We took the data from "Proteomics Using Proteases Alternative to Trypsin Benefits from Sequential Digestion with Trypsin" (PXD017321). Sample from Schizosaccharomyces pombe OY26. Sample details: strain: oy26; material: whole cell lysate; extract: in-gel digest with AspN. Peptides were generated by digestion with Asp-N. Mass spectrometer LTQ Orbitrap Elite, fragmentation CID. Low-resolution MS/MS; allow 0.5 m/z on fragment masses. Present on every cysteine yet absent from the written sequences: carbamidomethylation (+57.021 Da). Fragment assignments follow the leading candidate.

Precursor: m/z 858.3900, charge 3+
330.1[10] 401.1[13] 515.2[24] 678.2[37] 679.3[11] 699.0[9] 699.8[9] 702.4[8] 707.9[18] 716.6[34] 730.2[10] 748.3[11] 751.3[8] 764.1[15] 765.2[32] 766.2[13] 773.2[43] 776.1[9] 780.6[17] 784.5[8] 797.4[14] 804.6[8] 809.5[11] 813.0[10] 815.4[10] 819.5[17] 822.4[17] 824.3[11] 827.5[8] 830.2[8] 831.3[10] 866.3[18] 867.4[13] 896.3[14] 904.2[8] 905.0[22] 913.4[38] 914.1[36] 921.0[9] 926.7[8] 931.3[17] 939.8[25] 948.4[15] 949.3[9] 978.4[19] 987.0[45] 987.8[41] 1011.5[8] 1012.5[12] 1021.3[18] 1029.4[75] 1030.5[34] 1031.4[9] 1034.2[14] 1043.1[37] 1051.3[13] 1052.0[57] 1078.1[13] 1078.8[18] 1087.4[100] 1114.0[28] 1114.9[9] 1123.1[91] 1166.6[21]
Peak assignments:
| m/z | ion |
|---|---|
| 1087.4 | y19²⁺ or b19²⁺ |
| 1029.4 | y9 |
| 987.0 | y17²⁺ |
| 773.2 | b14²⁺ |
| 913.4 | y16²⁺ |
| 678.2 | y6 |
| 716.6 | b13²⁺ |
| 1030.5 | y9 isotope |
| 765.2 | y7 |
| 515.2 | y5 |
| 866.3 | y8 |
| 948.4 | b17²⁺ |
| 401.1 | y4 or b4 |
| 766.2 | y7 isotope |
| 1078.1 | b19-H2O²⁺ or y19-H2O²⁺ |
| 748.3 | b7 |
| 679.3 | y6 isotope |
| 330.1 | y3 or b3 |
| 827.5 | b8-H2O |
| 1011.5 | y9-H2O |
Best candidate: DTLAAEFPAHTNYLYTSYNASSH (0.99)
Modifications: none
Molecular formula: C115H161N29O39
Calculated monoisotopic mass: 2572.1506 Da
Error: -1.0 ppm
Cleavages seen: 8 of 22
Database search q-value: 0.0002
Species: Schizosaccharomyces pombe
Observed mass: 2572.148 Da
Stretches of unproven order: D1-E6, P8-Y13, N19-H23